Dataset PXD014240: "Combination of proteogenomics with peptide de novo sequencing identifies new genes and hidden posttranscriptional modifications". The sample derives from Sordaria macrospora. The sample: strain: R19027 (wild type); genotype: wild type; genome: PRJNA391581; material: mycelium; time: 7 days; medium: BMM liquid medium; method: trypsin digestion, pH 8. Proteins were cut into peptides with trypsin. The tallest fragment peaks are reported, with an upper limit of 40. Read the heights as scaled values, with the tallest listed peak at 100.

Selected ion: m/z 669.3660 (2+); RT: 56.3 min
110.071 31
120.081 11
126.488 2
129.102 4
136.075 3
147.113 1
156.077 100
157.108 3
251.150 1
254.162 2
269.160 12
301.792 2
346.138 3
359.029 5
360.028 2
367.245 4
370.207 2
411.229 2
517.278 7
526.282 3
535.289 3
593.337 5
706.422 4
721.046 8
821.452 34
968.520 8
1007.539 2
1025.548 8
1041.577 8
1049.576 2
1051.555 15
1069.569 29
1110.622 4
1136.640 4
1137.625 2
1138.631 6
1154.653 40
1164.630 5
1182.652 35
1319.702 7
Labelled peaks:
- 593.337: y5
- 821.452: y7
- 411.229: y7++
- 517.278: b5
- 157.108: y1-H2O
- 120.081: Imm-F
- 136.075: Imm-Y
Putative peptide: KFPSGLDALYAR, probability 0.60 or other, probability 0.40
Neutral mass: 1336.717 Da